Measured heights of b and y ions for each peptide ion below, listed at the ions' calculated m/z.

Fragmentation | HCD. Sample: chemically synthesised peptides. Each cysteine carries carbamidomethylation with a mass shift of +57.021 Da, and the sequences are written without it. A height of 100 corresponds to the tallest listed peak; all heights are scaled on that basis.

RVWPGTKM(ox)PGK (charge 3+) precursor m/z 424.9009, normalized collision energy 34
147.113 15 y1
204.134 11 y2
221.632 12 b3²⁺
256.177 20 b2
270.158 2 b4²⁺
288.662 2 y5²⁺
298.669 1 b5²⁺
301.187 46 y3
339.186 2 y6²⁺
349.193 2 b6²⁺
416.223 5 y8²⁺
442.256 100 b3
448.222 12 y4
486.758 4 b8²⁺
539.309 1 b4
563.795 1 b10²⁺
576.317 6 y5
596.330 25 b5
677.365 5 y6
697.378 10 b6
734.387 11 y7
825.473 18 b7
831.439 4 y8
972.508 1 b8

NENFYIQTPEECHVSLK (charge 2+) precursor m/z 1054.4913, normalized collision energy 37
147.113 8 y1
244.093 100 b2
347.229 18 y3
358.136 60 b3
446.297 8 y4
505.204 52 b4
583.356 22 y5
668.267 9 b5
743.387 17 y6
781.352 6 b6
872.429 11 y7
1098.525 47 y9
1199.573 21 y10
1440.715 14 y12
1603.778 5 y13

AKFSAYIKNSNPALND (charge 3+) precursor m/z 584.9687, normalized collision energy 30
134.045 18 y1
200.139 22 b2
248.088 60 y2
347.208 8 b3
361.172 10 y3
434.240 6 b4
505.277 9 b5
529.262 9 y5
555.801 4 b10²⁺
612.822 100 b11²⁺
661.349 8 b12²⁺
668.340 13 b6
696.867 41 b13²⁺
753.409 12 b14²⁺
781.424 17 b7
810.431 2 b15²⁺
909.519 2 b8
1224.637 3 b11